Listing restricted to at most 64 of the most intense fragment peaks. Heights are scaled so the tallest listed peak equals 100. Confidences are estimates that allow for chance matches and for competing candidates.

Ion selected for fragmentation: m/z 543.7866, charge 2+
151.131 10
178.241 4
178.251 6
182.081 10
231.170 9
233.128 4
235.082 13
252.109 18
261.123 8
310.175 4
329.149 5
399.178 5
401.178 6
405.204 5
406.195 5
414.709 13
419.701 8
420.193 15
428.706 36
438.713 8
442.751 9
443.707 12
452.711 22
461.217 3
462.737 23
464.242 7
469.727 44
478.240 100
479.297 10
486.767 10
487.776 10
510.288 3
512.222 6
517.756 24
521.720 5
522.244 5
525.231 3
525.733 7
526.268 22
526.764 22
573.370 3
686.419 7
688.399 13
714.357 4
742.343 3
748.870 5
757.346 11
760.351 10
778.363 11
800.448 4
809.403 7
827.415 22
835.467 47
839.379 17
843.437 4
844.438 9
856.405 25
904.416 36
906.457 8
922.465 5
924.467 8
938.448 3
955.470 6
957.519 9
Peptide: NHFDRSVVL
Posterior probability: 99%
Not ruled out: none
Formula: C48H75N15O14; Explained intensity: 46%; Bond coverage: 6 of 8; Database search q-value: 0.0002; Source protein: Transmembrane protein 131-like (TMEM131L, A2VDJ0); Stretches of unproven order: R5-V7
Fragment matches:
151.131 10 none
178.241 4 none
178.251 6 none
182.081 10 none
231.170 9 y2
233.128 4 none
235.082 13 b2-NH3
252.109 18 b2
261.123 8 none
310.175 4 none
329.149 5 none
399.178 5 b3
401.178 6 none
405.204 5 none
406.195 5 none
414.709 13 none
419.701 8 b7-H2O²⁺
420.193 15 b7-NH3²⁺
428.706 36 b7²⁺
438.713 8 none
442.751 9 none
443.707 12 none
452.711 22 none
461.217 3 none
462.737 23 none
464.242 7 none
469.727 44 b8-NH3²⁺
478.240 100 b8²⁺
479.297 10 none
486.767 10 y8²⁺
487.776 10 none
510.288 3 none
512.222 6 none
517.756 24 none
521.720 5 none
522.244 5 none
525.231 3 none
525.733 7 none
526.268 22 none
526.764 22 none
573.370 3 y5
686.419 7 none
688.399 13 y6
714.357 4 none
742.343 3 none
748.870 5 none
757.346 11 none
760.351 10 none
778.363 11 none
800.448 4 none
809.403 7 none
827.415 22 none
835.467 47 y7
839.379 17 b7-NH3
843.437 4 none
844.438 9 none
856.405 25 b7
904.416 36 none
906.457 8 none
922.465 5 none
924.467 8 none
938.448 3 b8-NH3
955.470 6 b8
957.519 9 none
Likely co-fragmented peptide: YPSETTVKY (2+, m/z 544.27): y1 182.081, b2 261.123, y2 310.175, y4 510.288, b7 778.363, y7 827.415, b8 906.457, y8 924.467

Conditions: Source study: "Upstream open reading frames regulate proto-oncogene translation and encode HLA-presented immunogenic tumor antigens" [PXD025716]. The analysed material came from Homo sapiens. HLA class I immunoaffinity purification with pan-HLA antibody W6/32 from CD34-enriched progenitor cells; peptides separated on 25 cm PepMap nano-LC column, 90 min gradient, Orbitrap Fusion Lumos, data-dependent top-speed CID, m/z 400–650. Experimental condition: material: CD34-enriched hematopoietic progenitor cells from mobilized blood; clinical group: benign (no hematological malignancy); extract: HLA class I peptides (W6/32 immunoaffinity); method: nano-LC-MS/MS, Orbitrap Fusion Lumos, CID, positive. Digestion enzyme: none used. The data were collected using CID fragmentation.